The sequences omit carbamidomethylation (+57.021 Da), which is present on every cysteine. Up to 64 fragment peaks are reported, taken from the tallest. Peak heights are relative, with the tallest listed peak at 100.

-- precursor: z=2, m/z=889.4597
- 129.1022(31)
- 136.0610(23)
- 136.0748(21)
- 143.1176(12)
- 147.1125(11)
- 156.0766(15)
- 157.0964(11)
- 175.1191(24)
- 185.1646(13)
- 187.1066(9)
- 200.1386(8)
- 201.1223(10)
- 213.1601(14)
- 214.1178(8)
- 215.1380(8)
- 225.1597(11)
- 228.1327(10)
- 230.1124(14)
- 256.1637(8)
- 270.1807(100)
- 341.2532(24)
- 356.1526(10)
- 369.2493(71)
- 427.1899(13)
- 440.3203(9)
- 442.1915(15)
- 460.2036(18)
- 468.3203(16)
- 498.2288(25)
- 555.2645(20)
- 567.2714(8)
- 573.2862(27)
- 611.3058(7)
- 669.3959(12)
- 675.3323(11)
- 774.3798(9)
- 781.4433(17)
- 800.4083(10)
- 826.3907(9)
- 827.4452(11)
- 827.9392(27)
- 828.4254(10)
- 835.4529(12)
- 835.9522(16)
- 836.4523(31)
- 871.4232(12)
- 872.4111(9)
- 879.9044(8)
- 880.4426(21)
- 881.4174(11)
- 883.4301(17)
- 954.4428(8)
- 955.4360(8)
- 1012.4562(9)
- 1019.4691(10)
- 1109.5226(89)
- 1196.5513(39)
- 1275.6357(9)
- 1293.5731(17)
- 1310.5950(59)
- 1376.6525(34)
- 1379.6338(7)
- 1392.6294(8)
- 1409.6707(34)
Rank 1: GVLVVNSPEGNTIAAAEH [very high]
Formula: C76H124N22O27
Calculated monoisotopic mass: 1776.9006 Da
Interpreted peaks:
- 129.1022(31) = a2
- 136.0610(23) = ?
- 136.0748(21) = ?
- 143.1176(12) = ?
- 147.1125(11) = ?
- 156.0766(15) = y1
- 157.0964(11) = b2
- 175.1191(24) = ?
- 185.1646(13) = VL-CO internal
- 187.1066(9) = ?
- 200.1386(8) = ?
- 201.1223(10) = ?
- 213.1601(14) = VL internal
- 214.1178(8) = VN internal
- 215.1380(8) = TI internal
- 225.1597(11) = ?
- 228.1327(10) = ?
- 230.1124(14) = ?
- 256.1637(8) = IAA internal
- 270.1807(100) = b3
- 341.2532(24) = a4
- 356.1526(10) = y3
- 369.2493(71) = b4
- 427.1899(13) = y4
- 440.3203(9) = a5
- 442.1915(15) = ?
- 460.2036(18) = ?
- 468.3203(16) = b5
- 498.2288(25) = y5
- 555.2645(20) = y11^2+
- 567.2714(8) = ?
- 573.2862(27) = ?
- 611.3058(7) = y6
- 669.3959(12) = b7
- 675.3323(11) = ?
- 774.3798(9) = ?
- 781.4433(17) = ?
- 800.4083(10) = ?
- 826.3907(9) = y8
- 827.4452(11) = ?
- 827.9392(27) = ?
- 828.4254(10) = ?
- 835.4529(12) = ?
- 835.9522(16) = ?
- 836.4523(31) = ?
- 871.4232(12) = ?
- 872.4111(9) = ?
- 879.9044(8) = ?
- 880.4426(21) = precursor-H2O^2+
- 881.4174(11) = ?
- 883.4301(17) = y9
- 954.4428(8) = ?
- 955.4360(8) = ?
- 1012.4562(9) = y10
- 1019.4691(10) = ?
- 1109.5226(89) = y11
- 1196.5513(39) = y12
- 1275.6357(9) = ?
- 1293.5731(17) = y13-NH3
- 1310.5950(59) = y13
- 1376.6525(34) = ?
- 1379.6338(7) = ?
- 1392.6294(8) = y14-NH3
- 1409.6707(34) = y14

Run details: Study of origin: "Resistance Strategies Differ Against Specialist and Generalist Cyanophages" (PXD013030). The proteins had been digested by trypsin. The peptide ions were fragmented by HCD; the mass spectrometer was Q Exactive.